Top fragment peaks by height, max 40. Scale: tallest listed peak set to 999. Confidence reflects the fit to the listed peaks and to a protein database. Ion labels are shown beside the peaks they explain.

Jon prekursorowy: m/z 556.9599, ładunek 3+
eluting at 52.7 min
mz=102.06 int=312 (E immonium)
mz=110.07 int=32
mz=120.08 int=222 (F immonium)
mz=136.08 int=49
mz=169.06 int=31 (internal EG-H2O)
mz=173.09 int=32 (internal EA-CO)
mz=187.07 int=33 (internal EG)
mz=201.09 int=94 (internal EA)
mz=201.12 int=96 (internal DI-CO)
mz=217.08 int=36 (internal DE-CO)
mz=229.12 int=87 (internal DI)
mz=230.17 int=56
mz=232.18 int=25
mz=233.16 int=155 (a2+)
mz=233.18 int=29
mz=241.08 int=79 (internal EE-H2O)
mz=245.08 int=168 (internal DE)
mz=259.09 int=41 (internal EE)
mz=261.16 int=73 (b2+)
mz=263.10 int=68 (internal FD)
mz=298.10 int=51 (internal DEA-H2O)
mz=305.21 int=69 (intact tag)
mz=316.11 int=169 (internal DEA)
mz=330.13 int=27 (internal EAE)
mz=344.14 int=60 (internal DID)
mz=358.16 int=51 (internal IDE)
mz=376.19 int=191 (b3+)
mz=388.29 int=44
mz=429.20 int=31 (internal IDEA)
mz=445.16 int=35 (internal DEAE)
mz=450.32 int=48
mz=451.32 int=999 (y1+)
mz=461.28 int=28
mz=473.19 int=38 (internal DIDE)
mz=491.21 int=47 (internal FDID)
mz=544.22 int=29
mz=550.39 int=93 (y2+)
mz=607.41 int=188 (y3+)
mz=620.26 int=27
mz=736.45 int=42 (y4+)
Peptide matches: {"IFDIDEAEEGVK(+304.21)": 0.99}
Modifications: a TMTpro tag on K12
Mass error: -0.0 ppm
Share of listed intensity explained: 91%
Backbone bonds with an ion: 6 of 11
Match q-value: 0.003
Taxon: Homo sapiens

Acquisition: The sample was prepared from Homo sapiens. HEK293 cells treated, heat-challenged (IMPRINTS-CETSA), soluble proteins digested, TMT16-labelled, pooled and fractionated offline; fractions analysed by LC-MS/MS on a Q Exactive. Sample conditions: strain: HEK293; material: cells; fraction: 2. Digestion of the proteins employed trypsin. Instrument = Q Exactive; fragmentation = HCD.